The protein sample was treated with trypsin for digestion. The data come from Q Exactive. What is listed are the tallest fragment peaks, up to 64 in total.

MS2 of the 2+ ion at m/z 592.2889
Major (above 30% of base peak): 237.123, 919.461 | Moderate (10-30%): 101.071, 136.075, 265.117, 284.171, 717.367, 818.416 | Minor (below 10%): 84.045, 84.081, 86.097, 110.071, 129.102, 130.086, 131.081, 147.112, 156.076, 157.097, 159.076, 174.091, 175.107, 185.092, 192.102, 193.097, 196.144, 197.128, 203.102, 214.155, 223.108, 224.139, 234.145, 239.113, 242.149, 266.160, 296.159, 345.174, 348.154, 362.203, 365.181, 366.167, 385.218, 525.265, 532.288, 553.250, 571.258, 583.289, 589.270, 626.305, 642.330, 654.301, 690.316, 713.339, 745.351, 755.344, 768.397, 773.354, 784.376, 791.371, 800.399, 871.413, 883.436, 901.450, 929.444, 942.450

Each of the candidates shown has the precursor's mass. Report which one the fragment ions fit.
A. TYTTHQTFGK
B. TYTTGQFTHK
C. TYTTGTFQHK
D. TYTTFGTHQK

B, namely TYTTGQFTHK. Tally of matched b and y ions: 6 for A, 9 for B, 7 for C and 6 for D.

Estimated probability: 0.99
Marked peaks:
immonium Q-NH3	84.045
immonium K-NH3	84.081
immonium Q	101.071
immonium H	110.071
y1-H2O	129.102
y1-NH3	130.086
internal TG-CO	131.081
immonium Y	136.075
y1	147.112
internal TG	159.076
internal TT-CO	175.107
internal TT-H2O	185.092
internal TT	203.102
a2	237.123
internal TH	239.113
b2	265.117
y2-H2O	266.160
y2	284.171
b3-H2O	348.154
b3	366.167
y3	385.218
y4	532.288
p-H2O++	583.289
y5-H2O	642.330
y6	717.367
y7-H2O	800.399
y7	818.416
y8-H2O	901.450
y8	919.461
Further peaks fit a co-eluting peptide: QLASASTYQSK/2 at m/z 592.30, with y2 234.145, b2 242.149, y3 362.203, y4 525.265, y8 871.413, y9 942.450